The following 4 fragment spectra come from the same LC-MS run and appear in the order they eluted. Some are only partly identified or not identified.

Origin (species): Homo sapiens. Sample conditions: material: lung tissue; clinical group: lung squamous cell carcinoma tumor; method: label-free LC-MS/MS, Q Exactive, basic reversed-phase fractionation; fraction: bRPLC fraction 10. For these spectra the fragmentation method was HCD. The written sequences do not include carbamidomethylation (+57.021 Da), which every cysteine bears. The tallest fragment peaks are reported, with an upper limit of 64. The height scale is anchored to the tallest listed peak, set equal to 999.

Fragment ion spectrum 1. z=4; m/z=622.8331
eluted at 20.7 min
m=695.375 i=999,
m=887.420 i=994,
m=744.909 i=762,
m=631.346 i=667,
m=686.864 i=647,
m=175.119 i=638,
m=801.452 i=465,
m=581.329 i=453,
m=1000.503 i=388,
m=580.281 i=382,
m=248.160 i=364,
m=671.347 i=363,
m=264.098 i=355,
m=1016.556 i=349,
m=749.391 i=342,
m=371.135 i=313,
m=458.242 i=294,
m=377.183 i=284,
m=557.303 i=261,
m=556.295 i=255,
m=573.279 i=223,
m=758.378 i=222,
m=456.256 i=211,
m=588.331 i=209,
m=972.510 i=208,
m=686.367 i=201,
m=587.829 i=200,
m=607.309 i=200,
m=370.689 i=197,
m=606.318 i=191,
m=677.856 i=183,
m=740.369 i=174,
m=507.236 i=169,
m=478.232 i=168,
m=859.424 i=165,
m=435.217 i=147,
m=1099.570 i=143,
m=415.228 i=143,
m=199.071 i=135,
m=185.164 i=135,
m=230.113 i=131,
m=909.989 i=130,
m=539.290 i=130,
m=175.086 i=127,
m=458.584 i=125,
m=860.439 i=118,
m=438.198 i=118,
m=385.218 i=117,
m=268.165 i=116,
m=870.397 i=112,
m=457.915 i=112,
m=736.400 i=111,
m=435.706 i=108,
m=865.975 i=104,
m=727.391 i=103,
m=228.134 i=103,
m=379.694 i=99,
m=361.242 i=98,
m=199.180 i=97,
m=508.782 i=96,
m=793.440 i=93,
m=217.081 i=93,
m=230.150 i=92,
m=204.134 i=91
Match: REVATNSELVQSGKSEISELRR (0.99)
Error: -0.3 ppm; Share of listed intensity explained: 58%; Neutral mass: 2487.303 Da
Identified fragments:
  175.119 y1
  199.071 internal-SE-H2O
  217.081 internal-SE
  228.134 internal-VQ
  370.689 b7-H2O(2+)
  379.694 b7(2+)
  385.218 b3
  456.256 b4
  539.290 b5-H2O
  557.303 b5
  587.829 y10(2+)
  588.331 y10(2+) isotope
  631.346 y11(2+)
  671.347 b6
  686.367 y12-H2O(2+)
  686.864 y12-NH3(2+)
  695.375 y12(2+)
  736.400 y13-NH3(2+)
  740.369 b7-H2O
  744.909 y13(2+)
  758.378 b7
  801.452 y14(2+)
  859.424 a8
  865.975 y15(2+)
  870.397 b8-NH3
  887.420 b8
  972.510 y8-NH3
  1000.503 b9
  1099.570 b10

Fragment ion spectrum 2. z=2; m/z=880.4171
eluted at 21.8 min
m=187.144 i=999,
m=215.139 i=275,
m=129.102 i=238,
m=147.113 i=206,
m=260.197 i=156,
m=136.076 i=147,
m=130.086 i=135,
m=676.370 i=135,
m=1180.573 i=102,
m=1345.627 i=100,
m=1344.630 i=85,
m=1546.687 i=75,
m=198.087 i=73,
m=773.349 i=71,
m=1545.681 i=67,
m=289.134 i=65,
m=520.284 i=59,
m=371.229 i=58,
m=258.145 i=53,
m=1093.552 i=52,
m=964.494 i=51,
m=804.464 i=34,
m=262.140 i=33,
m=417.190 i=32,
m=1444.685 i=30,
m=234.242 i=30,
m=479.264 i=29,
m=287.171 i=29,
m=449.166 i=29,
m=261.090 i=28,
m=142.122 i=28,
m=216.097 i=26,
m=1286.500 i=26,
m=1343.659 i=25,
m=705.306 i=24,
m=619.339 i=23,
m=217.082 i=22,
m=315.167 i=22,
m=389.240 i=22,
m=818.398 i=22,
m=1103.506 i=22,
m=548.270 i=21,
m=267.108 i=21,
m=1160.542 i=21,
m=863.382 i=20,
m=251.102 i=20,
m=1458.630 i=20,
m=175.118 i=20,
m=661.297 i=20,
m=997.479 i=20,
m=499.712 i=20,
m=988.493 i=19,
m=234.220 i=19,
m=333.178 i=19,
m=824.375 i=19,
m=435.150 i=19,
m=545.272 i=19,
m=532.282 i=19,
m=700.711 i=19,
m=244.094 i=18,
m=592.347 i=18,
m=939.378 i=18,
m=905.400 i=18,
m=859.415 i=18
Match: TISDYSECKGVMEIK (0.99)
Error: +1.6 ppm; Share of listed intensity explained: 71%; Protein's organism: Homo sapiens; Neutral mass: 1758.820 Da
Identified fragments:
  129.102 y1-H2O
  130.086 y1-NH3
  136.076 Imm-Y
  147.113 y1
  187.144 a2
  215.139 b2
  217.082 internal-SE
  251.102 internal-YS
  260.197 y2
  261.090 internal-ME
  289.134 internal-CK
  371.229 y3-H2O
  389.240 y3
  520.284 y4
  676.370 y6
  773.349 y13(2+)
  804.464 y7
  964.494 y8
  1180.573 y10
  1545.681 y13
  1546.687 y13 isotope

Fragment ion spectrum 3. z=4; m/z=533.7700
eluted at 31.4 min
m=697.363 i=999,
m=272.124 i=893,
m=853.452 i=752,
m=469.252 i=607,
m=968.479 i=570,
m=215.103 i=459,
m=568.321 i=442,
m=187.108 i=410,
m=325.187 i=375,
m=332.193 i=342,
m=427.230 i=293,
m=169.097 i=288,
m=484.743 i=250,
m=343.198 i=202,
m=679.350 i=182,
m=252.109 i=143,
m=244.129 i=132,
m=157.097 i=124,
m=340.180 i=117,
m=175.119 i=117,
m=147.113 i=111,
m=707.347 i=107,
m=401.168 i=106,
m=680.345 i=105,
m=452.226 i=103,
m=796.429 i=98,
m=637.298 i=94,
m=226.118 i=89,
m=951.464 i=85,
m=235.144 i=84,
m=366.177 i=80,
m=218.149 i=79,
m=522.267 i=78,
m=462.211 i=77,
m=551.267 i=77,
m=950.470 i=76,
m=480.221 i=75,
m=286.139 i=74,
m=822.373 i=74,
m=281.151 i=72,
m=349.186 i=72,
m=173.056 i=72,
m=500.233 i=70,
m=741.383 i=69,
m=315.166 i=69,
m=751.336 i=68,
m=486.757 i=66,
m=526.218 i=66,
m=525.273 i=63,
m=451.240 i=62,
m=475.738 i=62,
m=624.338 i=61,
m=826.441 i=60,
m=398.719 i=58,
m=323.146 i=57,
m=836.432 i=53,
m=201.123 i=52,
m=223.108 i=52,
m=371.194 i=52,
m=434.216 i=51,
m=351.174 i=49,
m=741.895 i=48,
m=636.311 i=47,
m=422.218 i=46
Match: PEVKFNWYVDGVEVHNAK as its M+1 isotope (0.80); PEVKFN(deam)WYVDGVEVHNAK (0.10)
The 1 Da shift has two readings: isotope or deamidation.
Neutral mass: 2131.051 Da (M+1 peak)
Identified fragments (best match):
  147.113 y1
  157.097 internal-GV
  173.056 internal-DG
  187.108 internal-VD-CO
  201.123 y2-NH3
  215.103 internal-VD
  218.149 y2
  252.109 internal-HN
  272.124 internal-VDG
  286.139 internal-GVE
  315.166 y3-NH3
  323.146 internal-HNA
  332.193 y3
  340.180 y6-H2O(2+)
  349.186 y6(2+)
  366.177 internal-EVH
  371.194 internal-VDGV
  398.719 y7(2+)
  401.168 internal-DGVE
  422.218 internal-VHNA
  427.230 y8(2+)
  451.240 y4-H2O
  452.226 y4-NH3
  469.252 y4
  475.738 y9-H2O(2+)
  480.221 internal-EVHN
  484.743 y9(2+)
  525.273 y10-H2O(2+)
  568.321 y5
  679.350 y6-H2O
  697.363 y6
  796.429 y7
  836.432 y8-NH3
  853.452 y8
  950.470 y9-H2O
  968.479 y9

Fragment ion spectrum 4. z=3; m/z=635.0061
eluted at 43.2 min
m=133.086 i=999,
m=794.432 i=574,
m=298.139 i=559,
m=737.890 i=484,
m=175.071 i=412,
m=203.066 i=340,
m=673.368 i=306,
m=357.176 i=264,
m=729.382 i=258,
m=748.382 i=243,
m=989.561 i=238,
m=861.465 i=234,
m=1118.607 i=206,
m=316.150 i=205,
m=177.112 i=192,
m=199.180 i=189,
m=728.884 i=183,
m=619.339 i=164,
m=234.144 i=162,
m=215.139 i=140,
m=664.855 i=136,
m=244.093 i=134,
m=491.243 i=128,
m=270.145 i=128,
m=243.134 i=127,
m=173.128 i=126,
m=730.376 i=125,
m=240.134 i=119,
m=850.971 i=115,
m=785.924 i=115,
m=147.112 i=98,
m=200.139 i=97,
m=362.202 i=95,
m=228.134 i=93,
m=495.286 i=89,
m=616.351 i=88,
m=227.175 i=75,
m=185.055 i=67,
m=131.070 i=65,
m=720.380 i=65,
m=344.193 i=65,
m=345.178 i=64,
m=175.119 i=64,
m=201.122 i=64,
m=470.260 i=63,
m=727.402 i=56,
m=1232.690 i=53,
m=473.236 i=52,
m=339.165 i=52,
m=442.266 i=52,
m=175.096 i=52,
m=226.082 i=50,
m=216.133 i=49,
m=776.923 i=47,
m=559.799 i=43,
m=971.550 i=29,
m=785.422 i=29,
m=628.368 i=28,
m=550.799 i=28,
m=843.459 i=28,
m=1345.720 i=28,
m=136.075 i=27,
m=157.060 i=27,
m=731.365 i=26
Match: DSLLENLEKIEKEQSK (0.99)
Error: +1.0 ppm; Share of listed intensity explained: 79%; Neutral mass: 1901.996 Da
Identified fragments:
  147.112 y1
  173.128 internal-SL-CO
  175.071 a2
  185.055 b2-H2O
  199.180 internal-LL-CO
  200.139 internal-NL-CO
  201.122 internal-SL
  203.066 b2
  215.139 internal-LE-CO
  216.133 y2-H2O
  226.082 internal-EN-H2O
  227.175 internal-LL
  228.134 internal-NL
  234.144 y2
  243.134 internal-LE
  244.093 internal-EN
  298.139 b3-H2O
  316.150 b3
  339.165 internal-LEN-H2O
  344.193 y3-H2O
  345.178 y3-NH3
  357.176 internal-LEN
  362.202 y3
  470.260 internal-LLEN
  473.236 y4-H2O
  491.243 y4
  495.286 y8(2+)
  550.799 y9-H2O(2+)
  616.351 y10(2+)
  619.339 y5
  664.855 y11-NH3(2+)
  673.368 y11(2+)
  728.884 y12-H2O(2+)
  729.382 y12-NH3(2+)
  730.376 y6-H2O
  737.890 y12(2+)
  748.382 y6
  785.422 y13-H2O(2+)
  785.924 y13-NH3(2+)
  794.432 y13(2+)
  843.459 y7-H2O
  850.971 y14(2+)
  861.465 y7
  971.550 y8-H2O
  989.561 y8
  1118.607 y9
  1345.720 y11